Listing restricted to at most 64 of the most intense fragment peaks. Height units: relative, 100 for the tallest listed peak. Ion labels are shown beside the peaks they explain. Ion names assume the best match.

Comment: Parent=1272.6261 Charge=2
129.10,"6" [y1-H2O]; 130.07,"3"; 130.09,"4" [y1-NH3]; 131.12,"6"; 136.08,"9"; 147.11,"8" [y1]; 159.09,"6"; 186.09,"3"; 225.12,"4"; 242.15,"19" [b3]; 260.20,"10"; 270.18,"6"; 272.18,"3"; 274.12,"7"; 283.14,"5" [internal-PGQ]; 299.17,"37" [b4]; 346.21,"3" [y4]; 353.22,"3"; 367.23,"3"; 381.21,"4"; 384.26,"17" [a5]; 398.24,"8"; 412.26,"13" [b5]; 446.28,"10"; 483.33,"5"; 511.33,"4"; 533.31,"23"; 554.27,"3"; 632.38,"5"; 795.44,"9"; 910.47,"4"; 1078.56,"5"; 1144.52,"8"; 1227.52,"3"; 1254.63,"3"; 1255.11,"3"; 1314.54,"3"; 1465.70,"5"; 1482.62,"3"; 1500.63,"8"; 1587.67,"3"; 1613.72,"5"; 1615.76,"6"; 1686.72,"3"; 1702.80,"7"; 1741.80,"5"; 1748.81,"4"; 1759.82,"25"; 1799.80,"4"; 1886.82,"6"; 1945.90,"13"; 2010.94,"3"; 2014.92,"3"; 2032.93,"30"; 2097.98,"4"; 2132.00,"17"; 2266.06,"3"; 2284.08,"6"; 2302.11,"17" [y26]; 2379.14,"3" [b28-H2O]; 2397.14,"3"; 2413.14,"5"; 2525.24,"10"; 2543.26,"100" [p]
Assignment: GLAGLPGQPGPPGHPGPPGEPGTDGAAGK as its M+1 isotope [weak, 60%] / QRLMNVQFQEDKESSFDVSQK as its M+1 isotope [very weak, 15%]
Another sequence also explains some of the peaks.

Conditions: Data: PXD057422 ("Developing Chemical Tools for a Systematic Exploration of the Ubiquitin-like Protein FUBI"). Material from Homo sapiens was analysed. Recorded for this sample: strain: HEK293T; material: cell lysate pulldown; extract: neutravidin affinity pulldown. The proteins had been digested by trypsin. Instrument = Orbitrap Exploris 480. The software merged each recognised isotope cluster into one peak at charge 1.